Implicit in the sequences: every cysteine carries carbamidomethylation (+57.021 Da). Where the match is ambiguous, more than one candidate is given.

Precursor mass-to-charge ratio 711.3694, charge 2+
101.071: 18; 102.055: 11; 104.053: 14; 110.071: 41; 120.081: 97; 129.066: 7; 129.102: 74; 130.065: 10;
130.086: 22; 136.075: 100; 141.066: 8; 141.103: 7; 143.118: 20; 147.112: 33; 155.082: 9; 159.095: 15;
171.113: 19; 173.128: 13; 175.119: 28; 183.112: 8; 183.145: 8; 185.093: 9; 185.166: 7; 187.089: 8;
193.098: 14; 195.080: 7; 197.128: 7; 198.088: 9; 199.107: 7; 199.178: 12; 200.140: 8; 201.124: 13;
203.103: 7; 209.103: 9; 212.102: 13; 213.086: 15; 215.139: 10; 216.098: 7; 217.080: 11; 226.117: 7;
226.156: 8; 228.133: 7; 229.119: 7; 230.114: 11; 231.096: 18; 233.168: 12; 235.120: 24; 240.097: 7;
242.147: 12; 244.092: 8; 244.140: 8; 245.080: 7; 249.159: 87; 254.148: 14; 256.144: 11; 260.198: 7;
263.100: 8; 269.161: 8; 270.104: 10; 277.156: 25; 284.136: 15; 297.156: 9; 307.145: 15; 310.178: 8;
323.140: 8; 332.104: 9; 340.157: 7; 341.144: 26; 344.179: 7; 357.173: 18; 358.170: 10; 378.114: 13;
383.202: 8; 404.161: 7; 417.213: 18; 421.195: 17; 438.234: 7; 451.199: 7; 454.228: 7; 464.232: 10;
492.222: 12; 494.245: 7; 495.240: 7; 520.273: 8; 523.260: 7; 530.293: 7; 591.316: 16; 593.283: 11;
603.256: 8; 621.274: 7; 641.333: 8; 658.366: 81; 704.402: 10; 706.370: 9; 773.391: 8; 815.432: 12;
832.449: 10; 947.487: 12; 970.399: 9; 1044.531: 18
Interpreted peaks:
- 147.112: y1 +K
- 310.178: y2 +Y
- 520.273: y4 +D(-18.01)L
- 591.316: y5 +A
- 704.402: y6 +L
- 832.449: y7 +Q
- 947.487: y8 +D
- 1044.531: y9 +P
- 277.156: b2 +YI
- 129.102: y1-H2O
- 130.086: y1-NH3
- 815.432: y7-NH3
- 249.159: a2
- 341.144: internal PDQ
- 454.228: internal PDQL
- 101.071: Imm-Q
- 136.075: Imm-Y
Rank 1: YITPDQLAD(-18.01)LYK, probability 75%
Measured neutral mass: 1420.724 Da

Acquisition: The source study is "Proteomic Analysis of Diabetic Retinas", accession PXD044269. In terms of species, the sample is from Mus musculus. Sample details: strain: C57BL/6J; material: retina; extract: global proteome (no glycan enrichment). Digestion: trypsin. Instrument used: LTQ Orbitrap Velos. Fragmentation used: HCD.